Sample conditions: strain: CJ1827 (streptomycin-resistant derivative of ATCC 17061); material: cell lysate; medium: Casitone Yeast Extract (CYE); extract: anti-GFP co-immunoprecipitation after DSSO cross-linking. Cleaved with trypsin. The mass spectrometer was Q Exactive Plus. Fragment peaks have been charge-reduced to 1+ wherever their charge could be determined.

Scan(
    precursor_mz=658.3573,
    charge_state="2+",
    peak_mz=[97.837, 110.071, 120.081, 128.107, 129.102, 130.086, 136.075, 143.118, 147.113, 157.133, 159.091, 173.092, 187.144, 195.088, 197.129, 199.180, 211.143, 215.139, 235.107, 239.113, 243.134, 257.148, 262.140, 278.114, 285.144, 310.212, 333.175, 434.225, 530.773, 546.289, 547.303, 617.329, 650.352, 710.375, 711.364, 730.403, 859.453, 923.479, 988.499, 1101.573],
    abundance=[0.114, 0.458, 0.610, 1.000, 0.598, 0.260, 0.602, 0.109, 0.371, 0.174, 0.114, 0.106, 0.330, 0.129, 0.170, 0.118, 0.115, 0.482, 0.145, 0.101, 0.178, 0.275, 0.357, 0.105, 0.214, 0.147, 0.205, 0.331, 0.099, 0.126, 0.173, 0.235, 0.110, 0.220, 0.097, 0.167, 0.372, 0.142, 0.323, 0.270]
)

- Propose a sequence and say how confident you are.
  LTLEEIANGVEK, 0.99

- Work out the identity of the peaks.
  129.102: y1-H2O
215.139: b2
859.453: y8
147.113: y1
187.144: a2
988.499: y9
1101.573: y10
130.086: y1-NH3
617.329: y6
197.129: b2-H2O
730.403: y7
310.212: b3-H2O
923.479: b9-H2O
546.289: y5

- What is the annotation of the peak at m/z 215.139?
  Identity of m/z 215.139: b2 - the first 2 residues (LT), charge 1+.

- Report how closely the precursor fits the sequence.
  The calculated value is m/z 658.3588, and the resulting error is -2.3 ppm.

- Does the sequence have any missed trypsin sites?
  Zero missed sites.

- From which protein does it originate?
  Chaperone protein DnaJ (dnaJ, A0A1M5JP39), residues 132 to 143.